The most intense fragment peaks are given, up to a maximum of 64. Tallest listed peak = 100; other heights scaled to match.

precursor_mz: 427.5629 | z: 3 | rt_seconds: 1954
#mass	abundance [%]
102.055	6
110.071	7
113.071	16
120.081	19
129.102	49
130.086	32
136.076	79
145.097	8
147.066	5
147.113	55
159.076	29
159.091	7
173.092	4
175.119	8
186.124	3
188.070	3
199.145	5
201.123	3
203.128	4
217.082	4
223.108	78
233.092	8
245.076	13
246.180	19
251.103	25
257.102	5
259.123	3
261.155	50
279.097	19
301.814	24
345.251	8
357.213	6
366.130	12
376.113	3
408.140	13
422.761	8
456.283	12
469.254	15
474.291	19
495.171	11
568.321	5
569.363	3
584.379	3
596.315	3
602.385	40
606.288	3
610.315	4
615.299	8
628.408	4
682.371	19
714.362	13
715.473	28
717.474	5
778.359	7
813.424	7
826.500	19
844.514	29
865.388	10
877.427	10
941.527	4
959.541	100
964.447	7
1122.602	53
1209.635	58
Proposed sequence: ASYDEIKEVVK
Match probability: 99%
PTMs: none; Chemical formula: C57H93N13O20; Calculated monoisotopic mass: 1279.6660 Da; Explained intensity: 74%; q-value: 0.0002; Protein match: Glyceraldehyde-3-phosphate dehydrogenase (GPD, Q8WZN0); Observed mass: 1279.667 Da
Peak assignments: 147.113: y1, 246.180: y2, 345.251: y3, 474.291: y4, 602.385: y5, 715.473: y6, 844.514: y7, 422.761: y7(2+), 959.541: y8, 1122.602: y9, 1209.635: y10, 159.076: b2, 129.102: y1-H2O, 130.086: y1-NH3, 456.283: y4-H2O, 584.379: y5-H2O, 826.500: y7-H2O, 941.527: y8-H2O, 596.315: y10-H2O(2+), 199.145: int(VV), 217.082: int(DE-CO), 223.108: int(SY-CO), 233.092: int(SY-H2O), 245.076: int(DE), 251.103: int(SY), 279.097: int(YD), 357.213: int(KEV), 366.130: int(SYD), 408.140: int(YDE), 495.171: int(SYDE), 102.055: imm(E), 136.076: imm(Y)

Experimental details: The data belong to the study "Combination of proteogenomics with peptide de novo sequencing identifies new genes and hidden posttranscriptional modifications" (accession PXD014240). Sample origin: Sordaria macrospora. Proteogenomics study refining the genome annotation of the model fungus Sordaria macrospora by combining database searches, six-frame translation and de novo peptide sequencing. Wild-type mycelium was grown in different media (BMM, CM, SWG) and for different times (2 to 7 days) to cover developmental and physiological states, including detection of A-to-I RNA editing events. Sample conditions: strain: R19027 (wild type); genotype: wild type; genome: PRJNA391581; material: mycelium; time: 7 days; medium: BMM liquid medium; method: trypsin digestion, pH 8. Enzyme: trypsin.